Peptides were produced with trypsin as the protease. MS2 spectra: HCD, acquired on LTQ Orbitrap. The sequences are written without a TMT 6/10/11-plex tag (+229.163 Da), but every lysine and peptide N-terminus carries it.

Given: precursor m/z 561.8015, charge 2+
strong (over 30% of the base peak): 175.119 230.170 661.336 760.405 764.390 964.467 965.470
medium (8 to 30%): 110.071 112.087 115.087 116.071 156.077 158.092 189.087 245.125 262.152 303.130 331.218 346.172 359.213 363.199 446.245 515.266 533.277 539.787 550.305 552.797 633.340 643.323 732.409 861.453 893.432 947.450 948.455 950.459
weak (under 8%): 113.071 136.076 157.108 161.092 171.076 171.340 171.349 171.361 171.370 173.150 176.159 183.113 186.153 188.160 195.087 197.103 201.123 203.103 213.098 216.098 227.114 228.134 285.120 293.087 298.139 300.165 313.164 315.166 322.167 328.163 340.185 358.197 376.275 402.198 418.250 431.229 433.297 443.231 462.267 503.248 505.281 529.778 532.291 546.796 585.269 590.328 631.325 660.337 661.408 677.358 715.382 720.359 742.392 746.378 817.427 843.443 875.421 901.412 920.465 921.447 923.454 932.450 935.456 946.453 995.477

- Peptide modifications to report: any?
  No.

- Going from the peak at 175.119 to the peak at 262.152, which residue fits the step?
  Gap 87.033: serine (S), residue mass 87.032.

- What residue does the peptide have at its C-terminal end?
  R = arginine.

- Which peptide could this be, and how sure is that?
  {"ESSQVTSR": 0.99}

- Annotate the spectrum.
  {"y1": 175.119, "y2": 262.152, "y3": 363.199, "y4": 462.267, "y5": 590.328, "y6": 677.358, "y7": 764.390, "b1": 359.213, "b2": 446.245, "b3": 533.277, "b4": 661.336, "b5": 760.405, "b6": 861.453, "y1-H2O": 157.108, "y1-NH3": 158.092, "y2-NH3": 245.125, "y3-NH3": 346.172, "y6-NH3": 660.337, "y7-H2O": 746.378, "b3-H2O": 515.266, "b4-H2O": 643.323, "b5-H2O": 742.392, "b6-H2O": 843.443, "a1": 331.218, "a2": 418.250, "a3": 505.281, "a4": 633.340, "a5": 732.409, "precursor-H2O++": 552.797, "internal-TS-CO": 161.092, "internal-TS-H2O": 171.076, "internal-VT-H2O": 183.113, "internal-TS": 189.087, "internal-VT": 201.123, "internal-SQ": 216.098, "internal-QV": 228.134, "internal-SSQ-H2O": 285.120, "internal-SSQ": 303.130, "internal-SQV": 315.166, "internal-SSQV": 402.198, "R-NH3 immonium": 112.087, "cleaved tag": 230.170}

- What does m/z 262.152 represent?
  Ion y2 is the peak at m/z 262.152: the last 2 residues (SR), charge 1+.